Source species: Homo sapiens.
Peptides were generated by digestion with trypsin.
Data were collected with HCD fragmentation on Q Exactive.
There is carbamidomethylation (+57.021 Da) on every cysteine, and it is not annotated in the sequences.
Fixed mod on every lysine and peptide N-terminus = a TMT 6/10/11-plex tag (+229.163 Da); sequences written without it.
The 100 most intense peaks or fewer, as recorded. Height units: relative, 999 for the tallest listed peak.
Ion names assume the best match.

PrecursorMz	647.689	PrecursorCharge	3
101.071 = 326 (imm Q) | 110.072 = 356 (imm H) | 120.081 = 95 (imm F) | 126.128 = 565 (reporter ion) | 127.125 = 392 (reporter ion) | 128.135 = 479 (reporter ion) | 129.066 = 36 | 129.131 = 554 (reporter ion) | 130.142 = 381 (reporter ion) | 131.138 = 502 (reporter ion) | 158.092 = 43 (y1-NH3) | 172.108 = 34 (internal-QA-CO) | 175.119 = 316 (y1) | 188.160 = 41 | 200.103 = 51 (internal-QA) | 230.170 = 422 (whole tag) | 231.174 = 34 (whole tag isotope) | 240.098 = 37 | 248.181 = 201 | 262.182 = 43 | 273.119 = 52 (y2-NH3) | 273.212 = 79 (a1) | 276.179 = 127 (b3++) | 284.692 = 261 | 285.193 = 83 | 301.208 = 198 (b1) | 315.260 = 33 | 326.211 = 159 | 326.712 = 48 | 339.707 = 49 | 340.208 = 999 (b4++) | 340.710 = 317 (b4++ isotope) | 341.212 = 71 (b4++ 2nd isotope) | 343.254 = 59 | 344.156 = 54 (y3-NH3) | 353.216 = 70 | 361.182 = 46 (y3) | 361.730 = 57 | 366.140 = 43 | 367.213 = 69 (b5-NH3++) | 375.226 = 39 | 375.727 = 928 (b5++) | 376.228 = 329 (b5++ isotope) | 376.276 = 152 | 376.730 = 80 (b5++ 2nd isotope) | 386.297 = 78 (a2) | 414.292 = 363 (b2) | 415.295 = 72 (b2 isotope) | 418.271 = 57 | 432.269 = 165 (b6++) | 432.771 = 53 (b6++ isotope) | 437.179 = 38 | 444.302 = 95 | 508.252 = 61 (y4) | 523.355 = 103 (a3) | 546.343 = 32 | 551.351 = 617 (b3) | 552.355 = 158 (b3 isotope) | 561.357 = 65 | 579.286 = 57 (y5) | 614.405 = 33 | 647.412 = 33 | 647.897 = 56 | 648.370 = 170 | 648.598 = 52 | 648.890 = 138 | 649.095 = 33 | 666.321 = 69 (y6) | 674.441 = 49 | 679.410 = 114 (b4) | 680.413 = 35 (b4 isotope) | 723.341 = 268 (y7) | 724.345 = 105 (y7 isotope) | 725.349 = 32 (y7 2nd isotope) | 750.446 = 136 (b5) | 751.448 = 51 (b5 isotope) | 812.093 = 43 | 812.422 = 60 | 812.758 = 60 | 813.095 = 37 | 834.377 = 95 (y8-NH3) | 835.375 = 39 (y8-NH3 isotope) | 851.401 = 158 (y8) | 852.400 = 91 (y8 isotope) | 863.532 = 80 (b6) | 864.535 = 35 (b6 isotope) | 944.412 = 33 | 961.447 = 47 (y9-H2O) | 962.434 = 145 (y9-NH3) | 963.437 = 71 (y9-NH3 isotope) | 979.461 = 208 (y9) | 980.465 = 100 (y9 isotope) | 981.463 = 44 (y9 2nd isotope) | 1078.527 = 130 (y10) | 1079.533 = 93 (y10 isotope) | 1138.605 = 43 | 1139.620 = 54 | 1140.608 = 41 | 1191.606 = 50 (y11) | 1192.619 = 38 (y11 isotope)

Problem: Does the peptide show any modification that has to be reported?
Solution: Modifications to report: none.

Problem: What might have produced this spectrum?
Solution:
- AIHQALVQQGSAFADR (99%)

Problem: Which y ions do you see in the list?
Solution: y1, y3, y4, y5, y6, y7, y8, y9, y10 and y11.

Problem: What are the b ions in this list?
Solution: b1, b2, b3, b4, b5 and b6.

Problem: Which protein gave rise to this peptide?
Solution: Cytochrome P450 1B1 (CYP1B1, Q16678), residues 102 to 117.

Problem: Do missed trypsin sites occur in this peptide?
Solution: Missed cleavages: none.